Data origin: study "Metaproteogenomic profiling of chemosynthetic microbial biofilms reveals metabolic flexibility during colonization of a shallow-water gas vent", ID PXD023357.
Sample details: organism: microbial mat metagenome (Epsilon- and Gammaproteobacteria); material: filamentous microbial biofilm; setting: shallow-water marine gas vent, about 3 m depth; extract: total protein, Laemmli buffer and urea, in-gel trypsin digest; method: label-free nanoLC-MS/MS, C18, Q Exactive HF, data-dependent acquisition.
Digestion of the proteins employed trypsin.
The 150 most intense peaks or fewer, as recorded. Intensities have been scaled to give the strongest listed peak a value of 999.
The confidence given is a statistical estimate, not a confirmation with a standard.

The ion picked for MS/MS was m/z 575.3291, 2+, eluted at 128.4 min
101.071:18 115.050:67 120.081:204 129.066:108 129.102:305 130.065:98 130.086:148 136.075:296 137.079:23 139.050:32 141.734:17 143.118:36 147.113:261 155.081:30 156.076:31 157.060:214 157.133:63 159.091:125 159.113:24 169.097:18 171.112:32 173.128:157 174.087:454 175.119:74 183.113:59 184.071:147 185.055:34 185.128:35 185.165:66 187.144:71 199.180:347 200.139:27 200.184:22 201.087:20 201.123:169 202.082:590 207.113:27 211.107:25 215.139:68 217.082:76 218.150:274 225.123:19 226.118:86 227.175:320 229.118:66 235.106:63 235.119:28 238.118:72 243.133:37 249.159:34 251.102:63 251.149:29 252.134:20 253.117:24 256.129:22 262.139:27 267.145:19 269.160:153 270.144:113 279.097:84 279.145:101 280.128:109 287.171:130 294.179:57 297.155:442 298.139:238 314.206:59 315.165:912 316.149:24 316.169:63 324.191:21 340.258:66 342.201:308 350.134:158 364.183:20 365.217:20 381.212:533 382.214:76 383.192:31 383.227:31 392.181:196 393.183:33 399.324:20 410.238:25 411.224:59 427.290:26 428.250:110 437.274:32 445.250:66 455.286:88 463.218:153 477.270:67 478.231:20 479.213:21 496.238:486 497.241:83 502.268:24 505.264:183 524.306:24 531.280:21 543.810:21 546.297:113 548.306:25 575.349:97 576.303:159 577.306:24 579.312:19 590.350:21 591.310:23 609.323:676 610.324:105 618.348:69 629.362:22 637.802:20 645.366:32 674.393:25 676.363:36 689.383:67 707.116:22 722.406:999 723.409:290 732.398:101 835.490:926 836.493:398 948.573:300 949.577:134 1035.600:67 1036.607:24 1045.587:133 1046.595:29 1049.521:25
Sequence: NSLLLIDYAK, probability 99%
Modifications: none | Monoisotopic mass: 1148.6441 Da | Error: -0.4 ppm | Matched intensity: 75% | Bonds covered: 9 of 9 | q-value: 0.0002 | Residues whose order the peaks leave open: none
Identified fragments: y6 722.406, y7 835.490, b3 315.165, y5 609.323, b2 202.082, y3 381.212, y4 496.238, a2 174.087, b3-18 297.155, y7 iso1 836.493, internal-LL-28 199.180, internal-LL 227.175, internal-LID 342.201, y1-18 129.102, y8 948.573, Imm-Y 136.075, y6 iso1 723.409, y2 218.150, y1 147.113, b3-17 298.139, internal-IDY 392.181, internal-LIDY 505.264, y2-17 201.123, internal-DYA 350.134, internal-IDYA 463.218, y1-17 130.086, b2-18 184.071, y8 iso1 949.577, a3 287.171, b4 428.250, y5 iso1 610.324, internal-LLID 455.286, internal-DY 279.097, y4 iso1 497.241, y3 iso1 382.214, y9 1035.600, internal-LLL 340.258, internal-ID 229.118, internal-DY-28 251.102, internal-YA 235.106, b3 iso1 316.169, b4-17 411.224, internal-SLL 314.206, b2-17 185.055, internal-IDY iso1 393.183, y2-18 200.139, internal-YA-28 207.113, internal-SLLL 427.290, b4-18 410.238, b5-17 524.306, y9 iso1 1036.607, Imm-Y iso1 137.079, y5-18 591.310, internal-LL-28 iso1 200.184, y4-17 479.213, y4-18 478.231, y3-17 364.183